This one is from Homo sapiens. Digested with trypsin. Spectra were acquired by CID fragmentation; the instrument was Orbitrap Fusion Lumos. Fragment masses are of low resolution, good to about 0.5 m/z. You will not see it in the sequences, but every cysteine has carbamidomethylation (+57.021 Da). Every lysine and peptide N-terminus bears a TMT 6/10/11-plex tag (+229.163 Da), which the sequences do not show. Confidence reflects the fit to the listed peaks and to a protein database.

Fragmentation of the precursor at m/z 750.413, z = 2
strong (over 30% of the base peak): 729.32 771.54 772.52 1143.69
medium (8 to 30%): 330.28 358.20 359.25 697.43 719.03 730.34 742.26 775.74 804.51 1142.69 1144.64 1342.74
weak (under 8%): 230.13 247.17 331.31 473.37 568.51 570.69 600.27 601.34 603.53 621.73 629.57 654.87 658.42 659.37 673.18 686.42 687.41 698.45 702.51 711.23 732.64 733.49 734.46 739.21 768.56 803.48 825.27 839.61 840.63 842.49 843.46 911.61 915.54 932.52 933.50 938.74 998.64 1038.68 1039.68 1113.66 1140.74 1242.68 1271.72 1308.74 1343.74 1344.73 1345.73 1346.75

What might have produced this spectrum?
1. QPLEAAAQTWR - confident, 99%

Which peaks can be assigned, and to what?
803.48 y7; 932.52 y8; 1142.69 y10; 358.20 b1; 568.51 b3; 697.43 b4; 768.56 b5; 839.61 b6; 1038.68 b8; 915.54 y8-NH3; 1308.74 b10-NH3; 330.28 a1; 742.26 precursor-NH3(2+); 359.25 b1 iso1

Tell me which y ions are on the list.
y7, y8 and y10.